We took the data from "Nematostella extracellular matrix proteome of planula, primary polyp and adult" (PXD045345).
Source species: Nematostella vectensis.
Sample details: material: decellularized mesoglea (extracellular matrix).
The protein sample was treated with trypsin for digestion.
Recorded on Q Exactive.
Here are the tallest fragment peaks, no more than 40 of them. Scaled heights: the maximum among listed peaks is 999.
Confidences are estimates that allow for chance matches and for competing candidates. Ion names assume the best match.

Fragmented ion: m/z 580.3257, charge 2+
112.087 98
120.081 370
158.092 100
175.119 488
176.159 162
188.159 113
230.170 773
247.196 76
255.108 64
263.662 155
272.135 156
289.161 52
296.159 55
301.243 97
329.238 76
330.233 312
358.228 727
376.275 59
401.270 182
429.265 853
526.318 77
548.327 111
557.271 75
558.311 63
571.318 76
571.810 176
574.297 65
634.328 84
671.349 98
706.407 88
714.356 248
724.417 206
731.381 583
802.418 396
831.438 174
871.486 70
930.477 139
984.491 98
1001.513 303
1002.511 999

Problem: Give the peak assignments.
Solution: imm. R-NH3 112.087, imm. F 120.081, y1-NH3 158.092, y1 175.119, intact tag 230.170, y2-NH3 272.135, y2 289.161, PPT internal 296.159, a1 330.233, b1 358.228, a2 401.270, b2 429.265, b3 526.318, PPTFN internal 557.271, parent-H2O^2 571.318, parent-NH3^2 571.810, y5 634.328, b5-H2O 706.407, y6-NH3 714.356, b5 724.417, y6 731.381, y7 802.418, b6 871.486

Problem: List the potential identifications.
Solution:
- [TMT6plex]-QAPPTFNR, very high

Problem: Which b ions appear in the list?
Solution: b1, b2, b3, b5 and b6.

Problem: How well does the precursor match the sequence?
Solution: Expected m/z 580.3247; deviation +1.7 ppm.

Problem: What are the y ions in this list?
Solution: y1, y2, y5, y6 and y7.